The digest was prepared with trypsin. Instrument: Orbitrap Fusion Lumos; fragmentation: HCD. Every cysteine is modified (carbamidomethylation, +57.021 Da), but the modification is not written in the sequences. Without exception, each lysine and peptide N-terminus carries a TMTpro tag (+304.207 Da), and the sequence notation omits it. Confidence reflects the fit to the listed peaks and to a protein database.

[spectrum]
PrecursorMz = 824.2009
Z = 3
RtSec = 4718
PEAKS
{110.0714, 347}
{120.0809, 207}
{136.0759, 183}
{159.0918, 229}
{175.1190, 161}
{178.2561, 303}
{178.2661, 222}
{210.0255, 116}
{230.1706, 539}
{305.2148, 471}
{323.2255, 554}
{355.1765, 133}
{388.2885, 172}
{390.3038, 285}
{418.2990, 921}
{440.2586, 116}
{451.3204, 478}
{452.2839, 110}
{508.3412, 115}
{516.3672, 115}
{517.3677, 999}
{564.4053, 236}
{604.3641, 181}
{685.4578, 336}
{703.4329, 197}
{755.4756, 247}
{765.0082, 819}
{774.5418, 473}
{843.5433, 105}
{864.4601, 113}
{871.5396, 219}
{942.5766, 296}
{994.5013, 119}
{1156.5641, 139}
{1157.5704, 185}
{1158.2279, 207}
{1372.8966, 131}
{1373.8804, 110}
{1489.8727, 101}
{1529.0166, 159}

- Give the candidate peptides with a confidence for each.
  - IVPAWAPPKQPILK	99%

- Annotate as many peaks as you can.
  451.3204 -> y1 +K, 564.4053 -> y2 +L, 774.5418 -> y4 +PI, 1529.0166 -> y8, 765.0082 -> y8^2+, 418.2990 -> b1 +I, 517.3677 -> b2 +V, 685.4578 -> b4 +PA, 871.5396 -> b5 +W, 942.5766 -> b6 +A, 390.3038 -> a1, 843.5433 -> a5, 355.1765 -> internal PAW, 452.2839 -> internal QPIL, 755.4756 -> internal PPKQ, 159.0918 -> Imm-W, 305.2148 -> intact tag
Likely interfering peptide: LADVLEETHYENGEYIIR/3 at m/z 823.43, with 175.1190 -> y1, 604.3641 -> b3, 703.4329 -> b4, 864.4601 -> y7, 1156.5641 -> y9